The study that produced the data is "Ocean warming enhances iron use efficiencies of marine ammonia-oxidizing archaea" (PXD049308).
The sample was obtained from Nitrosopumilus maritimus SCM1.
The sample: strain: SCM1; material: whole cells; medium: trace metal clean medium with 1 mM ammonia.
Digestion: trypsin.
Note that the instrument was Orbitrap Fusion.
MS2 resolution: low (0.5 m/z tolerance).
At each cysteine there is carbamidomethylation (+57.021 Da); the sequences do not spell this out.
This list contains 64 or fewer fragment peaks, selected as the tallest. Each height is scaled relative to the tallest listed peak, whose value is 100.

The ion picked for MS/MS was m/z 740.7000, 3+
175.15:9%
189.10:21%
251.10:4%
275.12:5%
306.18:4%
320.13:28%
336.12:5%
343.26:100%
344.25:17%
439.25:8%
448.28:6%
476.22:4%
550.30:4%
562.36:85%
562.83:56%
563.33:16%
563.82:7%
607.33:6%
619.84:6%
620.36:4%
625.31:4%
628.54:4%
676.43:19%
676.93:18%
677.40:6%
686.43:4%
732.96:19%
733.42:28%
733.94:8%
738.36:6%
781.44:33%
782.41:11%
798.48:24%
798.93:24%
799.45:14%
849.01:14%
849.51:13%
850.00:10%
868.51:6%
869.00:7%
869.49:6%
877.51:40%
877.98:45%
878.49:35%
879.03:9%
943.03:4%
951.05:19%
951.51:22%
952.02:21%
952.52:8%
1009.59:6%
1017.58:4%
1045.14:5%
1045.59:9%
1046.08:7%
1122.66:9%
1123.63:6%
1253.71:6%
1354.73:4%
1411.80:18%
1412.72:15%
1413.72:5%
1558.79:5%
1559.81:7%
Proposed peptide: MGMFGTMIIDPAIRPMDPAR
P(correct): 99%
Mods: none
Backbone bonds with an ion: 13 of 19
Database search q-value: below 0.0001
Fragment assignments:
- y1+, 175.15
- b2+, 189.10
- b3+, 320.13
- y3+, 343.26
- a4+, 439.25
- y10++, 562.36
- b6-H2O+, 607.33
- y11++, 619.84
- b6+, 625.31
- y12++, 676.43
- y6+, 686.43
- y13++, 732.96
- b7-H2O+, 738.36
- y14++, 798.48
- y15++, 849.01
- y16-H2O++, 868.51
- y16++, 877.51
- y17++, 951.05
- y9-NH3+, 1009.59
- y19++, 1045.14